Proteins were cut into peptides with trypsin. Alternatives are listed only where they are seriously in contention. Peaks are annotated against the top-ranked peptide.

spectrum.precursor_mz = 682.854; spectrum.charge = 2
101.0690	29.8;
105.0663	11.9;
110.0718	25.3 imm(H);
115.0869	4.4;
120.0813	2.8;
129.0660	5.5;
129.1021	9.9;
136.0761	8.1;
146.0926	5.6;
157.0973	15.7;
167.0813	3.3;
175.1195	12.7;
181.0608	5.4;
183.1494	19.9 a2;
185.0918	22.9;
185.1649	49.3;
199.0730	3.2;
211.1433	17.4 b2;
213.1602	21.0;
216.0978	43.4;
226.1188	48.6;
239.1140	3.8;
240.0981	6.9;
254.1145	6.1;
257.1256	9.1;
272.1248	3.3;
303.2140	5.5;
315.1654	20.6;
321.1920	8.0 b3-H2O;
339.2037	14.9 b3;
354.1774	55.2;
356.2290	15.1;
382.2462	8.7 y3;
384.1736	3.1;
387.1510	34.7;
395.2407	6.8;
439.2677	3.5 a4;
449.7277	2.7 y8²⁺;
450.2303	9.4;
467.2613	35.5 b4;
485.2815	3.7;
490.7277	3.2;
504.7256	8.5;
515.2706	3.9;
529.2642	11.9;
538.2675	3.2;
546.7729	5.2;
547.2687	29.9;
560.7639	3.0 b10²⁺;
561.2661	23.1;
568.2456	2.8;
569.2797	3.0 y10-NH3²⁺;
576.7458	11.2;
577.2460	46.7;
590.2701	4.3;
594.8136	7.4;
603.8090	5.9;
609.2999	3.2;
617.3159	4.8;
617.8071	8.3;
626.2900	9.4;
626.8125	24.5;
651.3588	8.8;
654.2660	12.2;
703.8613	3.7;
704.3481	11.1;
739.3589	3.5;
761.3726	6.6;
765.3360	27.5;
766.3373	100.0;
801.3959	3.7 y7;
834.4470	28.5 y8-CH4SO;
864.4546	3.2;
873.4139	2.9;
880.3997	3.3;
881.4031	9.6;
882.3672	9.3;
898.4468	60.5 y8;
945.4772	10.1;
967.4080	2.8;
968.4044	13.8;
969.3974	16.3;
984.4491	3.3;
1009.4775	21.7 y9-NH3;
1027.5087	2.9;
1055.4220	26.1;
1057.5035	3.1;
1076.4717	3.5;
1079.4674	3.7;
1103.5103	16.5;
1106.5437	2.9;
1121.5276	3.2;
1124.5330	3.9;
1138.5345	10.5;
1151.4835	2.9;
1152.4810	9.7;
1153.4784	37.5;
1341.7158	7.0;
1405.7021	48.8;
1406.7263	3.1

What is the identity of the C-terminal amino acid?
L/I (leucine or isoleucine).

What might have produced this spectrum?
LPQQPGQM[+15.9949]SHIL [0.98]

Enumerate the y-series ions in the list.
y3, y7 and y8.

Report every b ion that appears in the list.
b2, b3, b4 and b10.

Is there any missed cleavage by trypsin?
None.